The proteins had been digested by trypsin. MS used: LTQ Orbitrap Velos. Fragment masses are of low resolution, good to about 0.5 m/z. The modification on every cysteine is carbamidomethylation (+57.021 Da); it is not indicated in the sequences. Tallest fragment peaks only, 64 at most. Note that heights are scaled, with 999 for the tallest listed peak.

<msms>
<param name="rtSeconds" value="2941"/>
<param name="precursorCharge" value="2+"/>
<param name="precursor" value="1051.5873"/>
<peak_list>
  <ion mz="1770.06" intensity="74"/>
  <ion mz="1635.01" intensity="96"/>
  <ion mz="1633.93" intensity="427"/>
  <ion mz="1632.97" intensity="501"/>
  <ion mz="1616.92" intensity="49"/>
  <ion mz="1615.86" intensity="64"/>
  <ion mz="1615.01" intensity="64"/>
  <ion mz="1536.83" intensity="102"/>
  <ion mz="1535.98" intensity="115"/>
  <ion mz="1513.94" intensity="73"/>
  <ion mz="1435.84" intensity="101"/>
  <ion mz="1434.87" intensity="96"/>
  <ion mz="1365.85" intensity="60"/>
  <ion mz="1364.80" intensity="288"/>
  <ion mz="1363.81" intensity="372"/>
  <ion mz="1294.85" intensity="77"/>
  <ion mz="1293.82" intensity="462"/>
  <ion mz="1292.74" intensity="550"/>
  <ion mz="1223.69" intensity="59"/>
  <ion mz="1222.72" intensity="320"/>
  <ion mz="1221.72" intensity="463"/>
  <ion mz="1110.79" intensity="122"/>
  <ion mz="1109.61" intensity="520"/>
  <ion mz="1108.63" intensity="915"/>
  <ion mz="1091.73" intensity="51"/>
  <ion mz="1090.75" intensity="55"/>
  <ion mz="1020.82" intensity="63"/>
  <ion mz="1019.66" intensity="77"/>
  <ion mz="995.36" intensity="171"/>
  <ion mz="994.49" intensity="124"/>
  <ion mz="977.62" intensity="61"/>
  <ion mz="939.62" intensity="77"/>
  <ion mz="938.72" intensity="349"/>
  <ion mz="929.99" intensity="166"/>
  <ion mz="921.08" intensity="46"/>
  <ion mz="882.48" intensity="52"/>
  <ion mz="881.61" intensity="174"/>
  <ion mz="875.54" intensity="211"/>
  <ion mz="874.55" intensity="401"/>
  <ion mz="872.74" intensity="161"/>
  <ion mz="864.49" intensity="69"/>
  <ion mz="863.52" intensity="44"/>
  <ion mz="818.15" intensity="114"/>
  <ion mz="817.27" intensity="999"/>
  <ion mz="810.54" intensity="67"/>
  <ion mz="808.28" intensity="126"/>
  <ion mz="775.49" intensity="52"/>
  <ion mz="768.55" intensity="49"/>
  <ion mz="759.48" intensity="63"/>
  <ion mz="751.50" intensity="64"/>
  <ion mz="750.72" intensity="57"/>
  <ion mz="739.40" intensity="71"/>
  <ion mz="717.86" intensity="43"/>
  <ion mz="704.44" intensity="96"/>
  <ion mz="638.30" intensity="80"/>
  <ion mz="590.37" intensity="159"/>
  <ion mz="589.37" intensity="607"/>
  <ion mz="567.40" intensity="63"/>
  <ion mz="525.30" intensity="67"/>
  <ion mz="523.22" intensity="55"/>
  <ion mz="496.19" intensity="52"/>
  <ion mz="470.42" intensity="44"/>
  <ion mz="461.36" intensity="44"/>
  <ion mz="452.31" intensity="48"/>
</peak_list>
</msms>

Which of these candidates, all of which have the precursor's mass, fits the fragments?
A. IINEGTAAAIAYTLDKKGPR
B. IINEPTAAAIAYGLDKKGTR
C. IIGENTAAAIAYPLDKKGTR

Choice B, IINEPTAAAIAYGLDKKGTR. Matched b and y ions stand at 6 for A, 24 for B and 8 for C.

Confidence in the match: near certain, 99%
Assigned peaks: 461.36 = y4, 589.37 = y5, 704.44 = y6, 874.55 = y8, 1108.63 = y10, 1221.72 = y11, 1292.74 = y12, 1363.81 = y13, 1434.87 = y14, 717.86 = y14++, 1535.98 = y15, 768.55 = y15++, 1632.97 = y16, 817.27 = y16++, 938.72 = y18++, 995.36 = y19++, 470.42 = b4, 567.40 = b5, 739.40 = b7, 810.54 = b8, 994.49 = b10, 1513.94 = b15, 1770.06 = b17, 1019.66 = y9-H2O, 1090.75 = y10-H2O, 759.48 = y15-H2O++, 1615.01 = y16-H2O, 872.74 = y17-H2O++, 452.31 = b4-H2O, 863.52 = b9-H2O, 864.49 = b9-NH3, 977.62 = b10-NH3, 881.61 = b9 or y17++, 929.99 = y18-H2O++ or y18-NH3++, 590.37 = y5 13C, 875.54 = y8 13C, 1020.82 = y9-H2O 13C, 1109.61 = y10 13C, 1222.72 = y11 13C, 1293.82 = y12 13C, 1364.80 = y13 13C, 1435.84 = y14 13C, 1536.83 = y15 13C, 1633.93 = y16 13C